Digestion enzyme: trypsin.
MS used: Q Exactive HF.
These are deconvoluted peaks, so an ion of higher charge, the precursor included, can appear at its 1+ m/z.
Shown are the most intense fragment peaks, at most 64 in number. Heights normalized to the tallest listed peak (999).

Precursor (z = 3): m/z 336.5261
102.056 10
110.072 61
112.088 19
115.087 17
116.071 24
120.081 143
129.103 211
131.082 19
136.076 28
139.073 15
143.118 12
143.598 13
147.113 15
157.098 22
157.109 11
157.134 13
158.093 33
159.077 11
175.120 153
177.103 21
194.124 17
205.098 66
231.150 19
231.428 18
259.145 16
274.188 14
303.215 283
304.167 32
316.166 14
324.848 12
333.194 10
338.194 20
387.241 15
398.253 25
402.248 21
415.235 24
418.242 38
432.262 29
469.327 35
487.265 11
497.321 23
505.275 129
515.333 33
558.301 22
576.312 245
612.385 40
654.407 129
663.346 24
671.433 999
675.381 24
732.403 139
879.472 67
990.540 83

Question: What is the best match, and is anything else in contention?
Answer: KFGVASDKR (0.99)

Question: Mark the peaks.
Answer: 112.088 imm R-NH3, 120.081 imm F, 129.103 GV-CO internal, 131.082 AS-CO internal, 143.598 y2-NH3++, 157.098 GV internal, 157.109 y1-H2O, 158.093 y1-NH3, 159.077 AS internal, 175.120 y1, 177.103 FG-CO internal, 205.098 FG internal, 259.145 b2-NH3, 303.215 y2, 304.167 FGV internal, 316.166 b3-NH3, 333.194 b3, 338.194 y6++, 415.235 b4-NH3, 418.242 y3, 432.262 b4, 487.265 y4-H2O, 505.275 y4, 558.301 y5-H2O, 576.312 y5, 675.381 y6, 732.403 y7, 879.472 y8

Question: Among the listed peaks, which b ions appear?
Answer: b3 and b4.

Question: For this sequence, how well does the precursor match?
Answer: +0.5 ppm, based on a calculated m/z of 336.5259.

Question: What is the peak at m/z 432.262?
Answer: You are looking at b4 at m/z 432.262, which corresponds to the first 4 residues (KFGV), charge 1+.